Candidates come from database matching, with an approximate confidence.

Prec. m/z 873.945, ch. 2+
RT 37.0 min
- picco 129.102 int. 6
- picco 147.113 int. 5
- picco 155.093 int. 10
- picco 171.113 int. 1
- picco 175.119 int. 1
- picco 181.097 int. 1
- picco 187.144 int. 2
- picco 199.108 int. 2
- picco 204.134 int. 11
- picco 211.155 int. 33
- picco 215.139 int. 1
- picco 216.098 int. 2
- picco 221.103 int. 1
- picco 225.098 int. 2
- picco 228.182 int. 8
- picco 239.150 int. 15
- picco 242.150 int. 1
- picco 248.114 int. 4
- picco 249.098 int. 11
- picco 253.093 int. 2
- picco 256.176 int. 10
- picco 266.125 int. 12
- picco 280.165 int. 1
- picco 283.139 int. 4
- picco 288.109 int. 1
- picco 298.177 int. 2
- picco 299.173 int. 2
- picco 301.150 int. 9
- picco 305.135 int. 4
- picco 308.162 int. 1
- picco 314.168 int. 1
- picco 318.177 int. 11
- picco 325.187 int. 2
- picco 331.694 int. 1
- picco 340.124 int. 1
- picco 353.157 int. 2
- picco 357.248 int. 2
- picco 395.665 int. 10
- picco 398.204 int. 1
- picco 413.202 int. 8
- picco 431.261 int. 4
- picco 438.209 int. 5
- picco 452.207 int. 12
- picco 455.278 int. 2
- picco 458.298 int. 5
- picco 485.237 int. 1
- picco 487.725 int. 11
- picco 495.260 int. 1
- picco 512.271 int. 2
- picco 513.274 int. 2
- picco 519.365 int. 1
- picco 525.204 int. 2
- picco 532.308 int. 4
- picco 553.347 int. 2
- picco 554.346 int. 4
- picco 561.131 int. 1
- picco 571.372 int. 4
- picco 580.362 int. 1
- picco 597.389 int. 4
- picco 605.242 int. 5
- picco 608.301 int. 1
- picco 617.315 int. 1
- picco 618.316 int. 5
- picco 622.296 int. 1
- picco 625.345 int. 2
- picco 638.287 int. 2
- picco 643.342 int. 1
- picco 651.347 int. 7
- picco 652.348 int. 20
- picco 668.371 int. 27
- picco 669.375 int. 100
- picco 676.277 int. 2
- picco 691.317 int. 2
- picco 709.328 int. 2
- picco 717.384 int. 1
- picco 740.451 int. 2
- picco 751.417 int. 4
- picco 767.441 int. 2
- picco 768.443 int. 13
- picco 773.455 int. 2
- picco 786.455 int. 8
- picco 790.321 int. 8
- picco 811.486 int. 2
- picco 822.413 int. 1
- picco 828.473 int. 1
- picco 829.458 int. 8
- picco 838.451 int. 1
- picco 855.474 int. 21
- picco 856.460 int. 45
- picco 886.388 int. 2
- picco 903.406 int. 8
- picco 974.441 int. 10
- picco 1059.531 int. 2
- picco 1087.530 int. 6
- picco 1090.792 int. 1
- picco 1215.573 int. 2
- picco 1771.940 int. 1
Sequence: HQSHDANIALQTLNGK, 99%
Elemental formula: C73H119N25O25
Source protein: Nuclear and cytoplasmic polyadenylated RNA-binding protein PUB1 (PUB1, P32588)
Residues: 123-138
Organism: Saccharomyces cerevisiae
Measured neutral mass: 1745.875 Da
Cleavage: one end was not made by the enzyme
Order taken from the database: H1-Q2, H4-D5
Annotation: 147.113 = y1 +K; 204.134 = y2 +G; 318.177 = y3 +N; 431.261 = y4 +L; 532.308 = y5 +T; 773.455 = y7 +LQ; 266.125 = b2 +HQ; 353.157 = b3 +S; 605.242 = b5 +HD; 676.277 = b6 +A; 790.321 = b7 +N; 903.406 = b8 +I; 452.207 = b8++; 974.441 = b9 +A; 487.725 = b9++; 1087.530 = b10 +L; 608.301 = b11++ +Q; 129.102 = y1-H2O; 301.150 = y3-NH3; 643.342 = y6-NH3; 248.114 = b2-H2O; 249.098 = b2-NH3; 886.388 = b8-NH3; 1059.531 = a10; 299.173 = int. ANI; 340.124 = int. SHD

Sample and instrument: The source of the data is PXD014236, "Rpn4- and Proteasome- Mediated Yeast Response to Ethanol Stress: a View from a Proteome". Organism: Saccharomyces cerevisiae. Conditions of this sample: medium: YPD. Protease used: trypsin. The mass spectrometer was Q Exactive HF.